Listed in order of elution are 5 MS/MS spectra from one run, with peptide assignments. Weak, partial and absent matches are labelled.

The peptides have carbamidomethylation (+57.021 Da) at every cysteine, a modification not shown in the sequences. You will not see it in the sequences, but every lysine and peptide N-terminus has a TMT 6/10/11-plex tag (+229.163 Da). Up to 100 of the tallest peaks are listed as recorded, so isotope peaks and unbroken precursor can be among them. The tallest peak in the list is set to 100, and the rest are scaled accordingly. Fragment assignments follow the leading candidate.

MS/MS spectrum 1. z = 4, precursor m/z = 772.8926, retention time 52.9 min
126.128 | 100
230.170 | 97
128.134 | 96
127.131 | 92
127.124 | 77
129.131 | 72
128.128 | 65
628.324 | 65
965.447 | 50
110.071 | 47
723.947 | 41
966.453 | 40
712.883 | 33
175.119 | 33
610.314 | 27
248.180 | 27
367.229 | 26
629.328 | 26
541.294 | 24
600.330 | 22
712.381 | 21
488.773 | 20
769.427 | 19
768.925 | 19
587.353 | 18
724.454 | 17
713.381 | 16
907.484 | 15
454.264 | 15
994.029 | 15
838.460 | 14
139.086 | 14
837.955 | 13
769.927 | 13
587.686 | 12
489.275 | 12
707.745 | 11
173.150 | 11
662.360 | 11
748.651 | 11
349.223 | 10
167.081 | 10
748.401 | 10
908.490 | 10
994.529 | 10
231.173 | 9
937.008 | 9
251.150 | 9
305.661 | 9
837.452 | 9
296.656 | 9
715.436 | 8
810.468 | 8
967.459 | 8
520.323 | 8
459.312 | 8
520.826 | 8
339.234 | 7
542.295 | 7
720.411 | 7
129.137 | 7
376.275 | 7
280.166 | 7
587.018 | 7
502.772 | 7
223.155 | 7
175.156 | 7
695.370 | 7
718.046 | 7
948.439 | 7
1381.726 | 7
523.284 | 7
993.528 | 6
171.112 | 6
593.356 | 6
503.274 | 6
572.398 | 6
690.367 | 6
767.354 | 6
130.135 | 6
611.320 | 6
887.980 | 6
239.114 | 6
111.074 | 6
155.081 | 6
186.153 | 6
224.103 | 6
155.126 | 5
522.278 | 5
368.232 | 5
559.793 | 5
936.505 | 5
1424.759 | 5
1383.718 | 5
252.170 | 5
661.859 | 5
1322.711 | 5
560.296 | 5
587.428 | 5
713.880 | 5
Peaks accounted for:
- imm(H), 110.07
- imm(H) isotope, 111.07
- reporter ion, 126.13
- reporter ion, 127.12
- reporter ion, 127.13
- reporter ion, 128.13
- reporter ion, 128.13
- reporter ion, 129.13
- reporter ion, 129.14
- reporter ion, 130.14
- internal-PG, 155.08
- y1, 175.12
- internal-HL-28, 223.16
- intact tag, 230.17
- intact tag isotope, 231.17
- internal-TH, 239.11
- internal-HL, 251.15
- b4-18^2+, 305.66
- a1, 339.23
- b1, 367.23
- b1 isotope, 368.23
- b2, 454.26
- internal-TK, 459.31
- b8-98^2+, 502.77
- b8-98^2+ isotope, 503.27
- b3-18, 523.28
- b3, 541.29
- b3 isotope, 542.30
- b10-98^2+, 559.79
- b10-98^2+ isotope, 560.30
- internal-LTK, 572.40
- a4, 600.33
- b4-18, 610.31
- b4-18 isotope, 611.32
- b4, 628.32
- b4 isotope, 629.33
- y10^2+, 661.86
- y10^2+ isotope, 662.36
- y11^2+, 712.38
- y11^2+ isotope, 712.88
- y11^2+ 2nd isotope, 713.38
- y11^2+ 3rd isotope, 713.88
- y7, 767.35
- y12^2+, 768.93
- y12^2+ isotope, 769.43
- y12^2+ 2nd isotope, 769.93
- y13^2+, 837.45
- y13^2+ isotope, 837.96
- y13^2+ 2nd isotope, 838.46
- y14^2+, 887.98
- b7-98, 907.48
- b7-98 isotope, 908.49
- y15^2+, 936.51
- y15^2+ isotope, 937.01
- y9, 965.45
- y9 isotope, 966.45
- y9 2nd isotope, 967.46
- y17^2+, 993.53
- y17^2+ isotope, 994.03
- y17^2+ 2nd isotope, 994.53
- y10, 1322.71
Peptide candidates: {"HSSSPLS(ph)PGGPTHLTKPTTTSSSER at M+1": "fair, 70%", "HSSS(ph)PLSPGGPTHLTKPTTTSSSER at M+1": "speculative, 25%"}
Positional isomers that this scan does not fully resolve.

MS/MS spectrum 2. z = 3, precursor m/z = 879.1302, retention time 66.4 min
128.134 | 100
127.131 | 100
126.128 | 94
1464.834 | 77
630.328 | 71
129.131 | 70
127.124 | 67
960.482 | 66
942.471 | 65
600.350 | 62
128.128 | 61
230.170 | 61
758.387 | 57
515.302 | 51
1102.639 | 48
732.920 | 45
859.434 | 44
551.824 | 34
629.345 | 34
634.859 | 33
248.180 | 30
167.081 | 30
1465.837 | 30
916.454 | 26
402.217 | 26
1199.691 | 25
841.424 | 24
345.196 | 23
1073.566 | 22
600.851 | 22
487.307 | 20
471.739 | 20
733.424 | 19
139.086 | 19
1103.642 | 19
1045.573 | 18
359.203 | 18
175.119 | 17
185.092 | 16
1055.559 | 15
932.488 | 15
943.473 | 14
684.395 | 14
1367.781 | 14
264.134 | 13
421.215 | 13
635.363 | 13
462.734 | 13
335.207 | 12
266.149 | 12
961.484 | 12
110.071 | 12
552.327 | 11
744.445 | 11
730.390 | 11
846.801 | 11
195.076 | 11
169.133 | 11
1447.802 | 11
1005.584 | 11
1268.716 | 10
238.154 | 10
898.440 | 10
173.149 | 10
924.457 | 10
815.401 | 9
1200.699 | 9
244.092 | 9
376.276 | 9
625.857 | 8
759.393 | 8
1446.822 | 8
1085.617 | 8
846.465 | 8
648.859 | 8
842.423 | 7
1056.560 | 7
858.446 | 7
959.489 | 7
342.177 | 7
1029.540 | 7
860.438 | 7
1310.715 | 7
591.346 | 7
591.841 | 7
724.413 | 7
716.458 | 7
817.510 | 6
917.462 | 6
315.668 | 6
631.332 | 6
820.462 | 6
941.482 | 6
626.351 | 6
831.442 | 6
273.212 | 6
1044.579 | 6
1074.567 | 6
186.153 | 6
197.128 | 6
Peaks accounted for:
- reporter ion, 126.13
- reporter ion, 127.12
- reporter ion, 127.13
- reporter ion, 128.13
- reporter ion, 128.13
- reporter ion, 129.13
- internal-SP-18, 167.08
- internal-PV-28, 169.13
- y1, 175.12
- internal-SP, 185.09
- internal-PV, 197.13
- intact tag, 230.17
- internal-N(deam)Q, 244.09
- y3-17, 342.18
- b1, 345.20
- y3, 359.20
- b2, 402.22
- a3, 487.31
- b3, 515.30
- y8^2+, 551.82
- y8^2+ isotope, 552.33
- y9-18^2+, 591.35
- y9-17^2+, 591.84
- y9^2+, 600.35
- y9^2+ isotope, 600.85
- b4, 630.33
- b4 isotope, 631.33
- y10-18^2+, 634.86
- y10-18^2+ isotope, 635.36
- y11-18^2+, 684.40
- y4, 716.46
- a5, 730.39
- y12-18^2+, 732.92
- y12-18^2+ isotope, 733.42
- internal-PSTTK, 744.45
- b5, 758.39
- b5 isotope, 759.39
- y5, 817.51
- a6, 831.44
- b6-18, 841.42
- b6-18 isotope, 842.42
- parent-98^3+, 846.47
- parent-98^3+ isotope, 846.80
- b6, 859.43
- b6 isotope, 860.44
- b7-98, 942.47
- b7-98 isotope, 943.47
- y7, 1005.58
- b8-98, 1055.56
- b8-98 isotope, 1056.56
- y8-17, 1085.62
- y8, 1102.64
- y8 isotope, 1103.64
- y9, 1199.69
- y9 isotope, 1200.70
- y10-18, 1268.72
- y11-18, 1367.78
- y12-18, 1464.83
- y12-18 isotope, 1465.84
Peptide candidates: {"DGLN(deam)QTT(ph)IPVSPPSTTKPSR": "good, 85%", "none of these": "speculative, 15%"}
Modified residues: deamidation on N4 and phosphorylation on T7

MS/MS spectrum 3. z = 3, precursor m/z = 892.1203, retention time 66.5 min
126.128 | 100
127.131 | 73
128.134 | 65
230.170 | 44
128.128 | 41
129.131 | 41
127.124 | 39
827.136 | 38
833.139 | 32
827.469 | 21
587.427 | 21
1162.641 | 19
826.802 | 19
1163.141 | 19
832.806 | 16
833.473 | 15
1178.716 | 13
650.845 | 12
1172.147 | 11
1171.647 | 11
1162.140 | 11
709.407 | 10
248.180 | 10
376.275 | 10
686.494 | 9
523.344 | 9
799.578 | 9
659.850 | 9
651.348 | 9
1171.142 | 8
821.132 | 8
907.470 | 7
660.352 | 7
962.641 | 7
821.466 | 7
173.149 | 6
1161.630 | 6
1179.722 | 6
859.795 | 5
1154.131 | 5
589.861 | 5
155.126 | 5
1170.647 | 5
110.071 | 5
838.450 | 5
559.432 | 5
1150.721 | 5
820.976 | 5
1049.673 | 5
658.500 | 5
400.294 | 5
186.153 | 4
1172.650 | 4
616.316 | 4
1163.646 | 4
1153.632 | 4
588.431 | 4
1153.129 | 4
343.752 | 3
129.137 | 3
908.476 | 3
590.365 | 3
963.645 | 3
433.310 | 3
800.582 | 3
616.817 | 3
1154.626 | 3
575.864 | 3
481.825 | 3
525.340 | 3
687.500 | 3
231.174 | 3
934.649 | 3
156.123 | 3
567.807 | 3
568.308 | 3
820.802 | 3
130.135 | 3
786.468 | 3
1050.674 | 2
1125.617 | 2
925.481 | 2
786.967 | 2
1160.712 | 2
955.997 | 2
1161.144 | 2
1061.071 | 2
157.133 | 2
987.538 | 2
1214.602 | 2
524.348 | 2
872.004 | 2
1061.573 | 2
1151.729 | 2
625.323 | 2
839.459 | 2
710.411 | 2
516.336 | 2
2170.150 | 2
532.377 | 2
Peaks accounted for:
- reporter ion, 126.13
- reporter ion, 127.12
- reporter ion, 127.13
- reporter ion, 128.13
- reporter ion, 128.13
- reporter ion, 129.13
- reporter ion, 129.14
- reporter ion, 130.14
- intact tag, 230.17
- intact tag isotope, 231.17
- b2^2+, 343.75
- y1, 376.28
- b3^2+, 400.29
- b4^2+, 481.83
- b5-18^2+, 516.34
- y2, 523.34
- y2 isotope, 524.35
- b5^2+, 525.34
- a1, 559.43
- y8-98^2+, 567.81
- y8-98^2+ isotope, 568.31
- b1, 587.43
- b1 isotope, 588.43
- b6^2+, 589.86
- b6^2+ isotope, 590.37
- a2, 658.50
- b2, 686.49
- b2 isotope, 687.50
- y4, 709.41
- y4 isotope, 710.41
- b10-98^2+, 786.47
- b10-98^2+ isotope, 786.97
- b3, 799.58
- b3 isotope, 800.58
- y5, 838.45
- y5 isotope, 839.46
- y6-98, 907.47
- y6-98 isotope, 908.48
- a4, 934.65
- b4, 962.64
- b4 isotope, 963.65
- b5, 1049.67
- b5 isotope, 1050.67
- a6, 1150.72
- a6 isotope, 1151.73
- b6-18, 1160.71
- b6, 1178.72
- b6 isotope, 1179.72
Peptide candidates: {"KVIYSQ(deam)PS(ph)ARS(ph)EGEFK": "good, 90%"}
Modified residues: deamidation on Q6, phosphorylation on S8 and phosphorylation on S11

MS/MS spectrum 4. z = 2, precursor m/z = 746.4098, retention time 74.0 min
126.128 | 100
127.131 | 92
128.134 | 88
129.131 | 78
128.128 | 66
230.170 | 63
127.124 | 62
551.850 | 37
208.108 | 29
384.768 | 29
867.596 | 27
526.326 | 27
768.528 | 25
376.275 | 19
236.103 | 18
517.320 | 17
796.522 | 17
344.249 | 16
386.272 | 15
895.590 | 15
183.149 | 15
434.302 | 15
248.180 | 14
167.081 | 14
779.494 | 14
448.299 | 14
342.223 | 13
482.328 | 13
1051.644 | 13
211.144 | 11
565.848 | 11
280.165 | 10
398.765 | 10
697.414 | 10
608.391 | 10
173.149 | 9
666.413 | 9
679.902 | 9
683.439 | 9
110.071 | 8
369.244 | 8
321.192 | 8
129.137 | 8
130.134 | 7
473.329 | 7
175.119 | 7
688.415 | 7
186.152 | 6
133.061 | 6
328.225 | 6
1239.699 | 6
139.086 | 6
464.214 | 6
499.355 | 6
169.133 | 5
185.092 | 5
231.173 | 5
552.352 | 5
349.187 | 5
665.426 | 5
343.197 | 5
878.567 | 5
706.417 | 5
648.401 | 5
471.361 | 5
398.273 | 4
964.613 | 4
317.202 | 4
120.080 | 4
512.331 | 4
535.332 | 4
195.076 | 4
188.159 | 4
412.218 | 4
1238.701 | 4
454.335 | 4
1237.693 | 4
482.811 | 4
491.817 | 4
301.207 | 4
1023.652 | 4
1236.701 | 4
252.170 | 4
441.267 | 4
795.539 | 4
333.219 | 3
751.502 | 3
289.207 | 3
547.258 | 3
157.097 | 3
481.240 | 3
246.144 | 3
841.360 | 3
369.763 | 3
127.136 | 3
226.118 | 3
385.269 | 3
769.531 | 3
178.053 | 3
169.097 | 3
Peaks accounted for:
- reporter ion, 126.13
- reporter ion, 127.12
- reporter ion, 127.13
- reporter ion, 127.14
- reporter ion, 128.13
- reporter ion, 128.13
- reporter ion, 129.13
- reporter ion, 129.14
- reporter ion, 130.13
- y1, 133.06
- intact tag, 230.17
- intact tag isotope, 231.17
- y2, 246.14
- y3, 343.20
- b1, 386.27
- b5^2+, 398.77
- y4-98, 412.22
- b6^2+, 448.30
- a2, 471.36
- b2-17, 482.33
- b7-18^2+, 482.81
- b7^2+, 491.82
- b2, 499.36
- b8-98^2+, 526.33
- b4-18, 665.43
- b4-17, 666.41
- b4, 683.44
- parent-98^2+, 697.41
- a5, 768.53
- a5 isotope, 769.53
- b5-17, 779.49
- b5, 796.52
- a6, 867.60
- b6-17, 878.57
- b6, 895.59
- b7-18, 964.61
- b8-98, 1051.64
Peptide candidates: {"RIPSIVSS(ph)PLN": "good, 90%", "RIPSIVS(ph)SPLN": "speculative, 10%"}
Positional isomers that this scan does not fully resolve.
Modified residues: phosphorylation on S8

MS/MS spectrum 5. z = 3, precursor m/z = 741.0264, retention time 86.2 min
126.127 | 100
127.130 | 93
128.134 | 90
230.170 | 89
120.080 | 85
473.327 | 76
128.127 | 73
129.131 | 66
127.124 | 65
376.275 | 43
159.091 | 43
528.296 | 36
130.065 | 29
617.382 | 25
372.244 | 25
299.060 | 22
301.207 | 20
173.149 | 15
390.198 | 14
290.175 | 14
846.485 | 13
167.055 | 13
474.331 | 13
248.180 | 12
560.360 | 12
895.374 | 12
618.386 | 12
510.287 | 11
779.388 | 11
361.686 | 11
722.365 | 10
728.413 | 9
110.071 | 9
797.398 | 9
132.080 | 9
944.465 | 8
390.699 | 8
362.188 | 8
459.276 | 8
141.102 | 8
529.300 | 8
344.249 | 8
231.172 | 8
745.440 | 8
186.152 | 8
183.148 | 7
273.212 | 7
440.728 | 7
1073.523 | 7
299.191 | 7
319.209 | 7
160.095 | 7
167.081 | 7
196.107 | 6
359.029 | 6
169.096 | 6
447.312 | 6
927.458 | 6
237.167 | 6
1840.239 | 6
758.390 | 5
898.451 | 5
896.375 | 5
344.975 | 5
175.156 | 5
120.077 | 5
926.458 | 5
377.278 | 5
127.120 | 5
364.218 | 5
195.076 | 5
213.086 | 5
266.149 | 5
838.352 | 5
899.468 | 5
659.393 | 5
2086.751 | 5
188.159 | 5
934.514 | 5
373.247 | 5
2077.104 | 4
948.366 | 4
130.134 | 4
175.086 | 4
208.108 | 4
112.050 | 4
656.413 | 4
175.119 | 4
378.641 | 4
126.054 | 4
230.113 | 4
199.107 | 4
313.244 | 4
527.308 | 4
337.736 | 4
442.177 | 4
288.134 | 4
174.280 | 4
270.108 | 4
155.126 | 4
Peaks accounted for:
- imm(F), 120.08
- reporter ion, 126.13
- reporter ion, 127.12
- reporter ion, 127.12
- reporter ion, 127.13
- reporter ion, 128.13
- reporter ion, 128.13
- reporter ion, 129.13
- reporter ion, 130.13
- imm(W), 159.09
- imm(W) isotope, 160.10
- internal-PD, 213.09
- internal-TQ, 230.11
- intact tag, 230.17
- intact tag isotope, 231.17
- y2^2+, 237.17
- internal-PDG, 270.11
- a1, 273.21
- internal-WT, 288.13
- b1, 301.21
- a2, 344.25
- y5-18^2+, 364.22
- b2, 372.24
- b2 isotope, 373.25
- y1, 376.28
- y1 isotope, 377.28
- b3, 459.28
- y2, 473.33
- y2 isotope, 474.33
- b4-98, 528.30
- b4-98 isotope, 529.30
- y3, 560.36
- y4, 617.38
- y4 isotope, 618.39
- y5-17, 728.41
- y5, 745.44
- b7-98, 797.40
- b6, 838.35
- y6, 846.49
- b7, 895.37
- b7 isotope, 896.38
- b8-98, 944.47
Peptide candidates: {"AASS(ph)PDGFFWTQGSPK": "firm, 98%"}
Modified residues: phosphorylation on S4

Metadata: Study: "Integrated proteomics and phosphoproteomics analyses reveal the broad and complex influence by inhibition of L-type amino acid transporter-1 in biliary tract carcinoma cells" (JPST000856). The sample was sourced from Homo sapiens. Recorded for this sample: strain: HuCCT1; material: biliary tract cancer cells; extract: IMAC phosphopeptide enrichment. The digestion used trypsin. Source instrument: Q Exactive.